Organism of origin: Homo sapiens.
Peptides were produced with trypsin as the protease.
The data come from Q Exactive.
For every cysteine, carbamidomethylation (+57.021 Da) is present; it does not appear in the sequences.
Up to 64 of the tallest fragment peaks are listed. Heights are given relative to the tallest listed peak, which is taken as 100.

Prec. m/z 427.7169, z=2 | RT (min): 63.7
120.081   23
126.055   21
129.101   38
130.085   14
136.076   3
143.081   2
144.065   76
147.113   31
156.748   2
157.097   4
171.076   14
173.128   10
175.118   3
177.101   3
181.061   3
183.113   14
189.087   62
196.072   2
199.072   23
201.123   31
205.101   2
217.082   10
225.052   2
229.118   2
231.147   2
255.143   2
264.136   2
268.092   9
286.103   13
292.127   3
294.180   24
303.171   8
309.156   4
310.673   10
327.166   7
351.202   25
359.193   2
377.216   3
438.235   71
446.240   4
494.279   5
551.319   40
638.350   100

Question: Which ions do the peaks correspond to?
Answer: 147.113: y(1)+ | 294.180: y(2)+ | 351.202: y(3)+ | 438.235: y(4)+ | 551.319: y(5)+ | 638.350: y(6)+ | 217.082: b(2)+ | 129.101: y(1)-H2O+ | 130.085: y(1)-NH3+ | 310.673: y(6)-H2O++ | 199.072: b(2)-H2O+ | 286.103: b(3)-H2O+ | 189.087: a(2)+ | 173.128: SL-CO internal | 183.113: SL-H2O internal | 201.123: SL internal | 292.127: SGF internal | 120.081: immonium F

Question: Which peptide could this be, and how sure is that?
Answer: DTSLSGFK - very high, 99%

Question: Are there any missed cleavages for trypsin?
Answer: Count: 0.

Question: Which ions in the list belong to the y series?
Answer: y1, y2, y3, y4, y5 and y6.